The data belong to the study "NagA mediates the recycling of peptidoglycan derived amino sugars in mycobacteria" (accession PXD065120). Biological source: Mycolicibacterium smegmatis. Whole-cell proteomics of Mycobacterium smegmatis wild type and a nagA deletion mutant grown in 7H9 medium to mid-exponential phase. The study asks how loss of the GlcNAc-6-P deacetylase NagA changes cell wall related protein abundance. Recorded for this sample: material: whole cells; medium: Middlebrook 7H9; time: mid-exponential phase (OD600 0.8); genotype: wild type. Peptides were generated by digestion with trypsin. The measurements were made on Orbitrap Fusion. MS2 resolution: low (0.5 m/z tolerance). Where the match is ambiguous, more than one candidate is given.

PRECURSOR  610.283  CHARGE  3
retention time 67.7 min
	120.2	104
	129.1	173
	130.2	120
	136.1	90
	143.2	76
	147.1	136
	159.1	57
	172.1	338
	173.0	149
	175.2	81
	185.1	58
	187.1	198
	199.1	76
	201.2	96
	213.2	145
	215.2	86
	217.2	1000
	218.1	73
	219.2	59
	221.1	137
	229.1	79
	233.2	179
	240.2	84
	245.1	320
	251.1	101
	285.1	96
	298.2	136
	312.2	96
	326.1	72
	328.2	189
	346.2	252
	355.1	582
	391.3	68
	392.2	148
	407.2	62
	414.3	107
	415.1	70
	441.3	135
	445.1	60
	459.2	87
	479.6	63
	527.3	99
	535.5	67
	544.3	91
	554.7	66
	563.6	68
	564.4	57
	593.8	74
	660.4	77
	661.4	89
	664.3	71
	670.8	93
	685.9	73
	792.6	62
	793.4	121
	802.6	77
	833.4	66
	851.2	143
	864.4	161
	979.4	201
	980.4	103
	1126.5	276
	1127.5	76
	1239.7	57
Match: MIDETLFDAEEKMEK
Confidence in the match: 0.99
Mods: none; Explained intensity: 36%; Cleavages seen: 10 of 14; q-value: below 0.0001; Source protein: Ribosome-recycling factor (frr, A0QVE0); Precursor neutral mass: 1827.827 Da; Residues the ladder does not order: M1-I2, D3-E4, E11-K12, M13-E14
Assigned peaks: 120.2 (imm F), 129.1 (y1-H2O+), 147.1 (y1+), 217.2 (a2+), 245.1 (b2+), 407.2 (y3+), 554.7 (y9-H2O++), 563.6 (y9++), 664.3 (y5+), 670.8 (y11++), 793.4 (y6+), 864.4 (y7+), 979.4 (y8+), 980.4 (y8+ isotope), 1126.5 (y9+), 1127.5 (y9+ isotope), 1239.7 (y10+)